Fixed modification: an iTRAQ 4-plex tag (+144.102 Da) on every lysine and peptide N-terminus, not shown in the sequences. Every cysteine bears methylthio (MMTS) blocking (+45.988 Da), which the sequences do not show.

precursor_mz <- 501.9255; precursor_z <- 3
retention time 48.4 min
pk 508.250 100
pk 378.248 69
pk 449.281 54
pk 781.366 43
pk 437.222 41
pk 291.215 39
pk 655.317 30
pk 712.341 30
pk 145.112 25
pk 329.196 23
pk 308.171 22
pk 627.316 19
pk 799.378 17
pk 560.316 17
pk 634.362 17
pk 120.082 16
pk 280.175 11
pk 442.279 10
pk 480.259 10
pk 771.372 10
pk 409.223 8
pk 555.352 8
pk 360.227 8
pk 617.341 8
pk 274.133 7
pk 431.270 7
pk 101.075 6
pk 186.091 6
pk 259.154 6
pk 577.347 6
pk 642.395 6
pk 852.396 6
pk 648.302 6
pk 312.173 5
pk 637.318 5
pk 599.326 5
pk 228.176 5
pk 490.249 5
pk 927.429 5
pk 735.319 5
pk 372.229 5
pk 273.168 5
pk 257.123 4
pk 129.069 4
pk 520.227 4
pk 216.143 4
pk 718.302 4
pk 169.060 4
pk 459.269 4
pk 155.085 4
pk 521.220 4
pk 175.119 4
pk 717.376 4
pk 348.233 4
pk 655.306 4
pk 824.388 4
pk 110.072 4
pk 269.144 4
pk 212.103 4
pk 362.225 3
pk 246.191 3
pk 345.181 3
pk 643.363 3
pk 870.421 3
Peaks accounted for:
508.250 b3
378.248 y2
449.281 y3
781.366 b6-H2O
437.222 b2
291.215 y1
655.317 b4
712.341 b5
308.171 b1
799.378 b6
560.316 y4-NH3
634.362 y5
120.082 immonium F
280.175 a1
480.259 a3
409.223 a2
617.341 y5-NH3
431.270 y3-H2O
577.347 y4
852.396 b7-H2O
637.318 b4-H2O
490.249 b3-H2O
927.429 b8
257.123 int. AGQ
216.143 y3-H2O²⁺
870.421 b7
Rank 1: YEAFGSAGQASK
Confidence: 0.99
Modified residues: only the fixed ones; Elemental formula: C61[13C]6H102N16[15N]2O21; Cleavages seen: 11 of 11; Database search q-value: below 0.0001; Protein match: Fructose-1,6-bisphosphate aldolase (DN052_12450, A0A2W1K0W2); Neutral mass: 1502.755 Da; Order not shown by the fragments: none

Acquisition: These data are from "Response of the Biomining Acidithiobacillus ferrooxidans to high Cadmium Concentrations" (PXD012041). Sample from Acidithiobacillus ferrooxidans ATCC 53993. Conditions of this sample: strain: ATCC 53993; material: cells; itraq mix: control (114), adapted to 100 mM CdSO4 (115), 60 min shock in 75 mM CdSO4 (116). Protein digestion was performed with trypsin. Instrument of acquisition: TripleTOF 5600.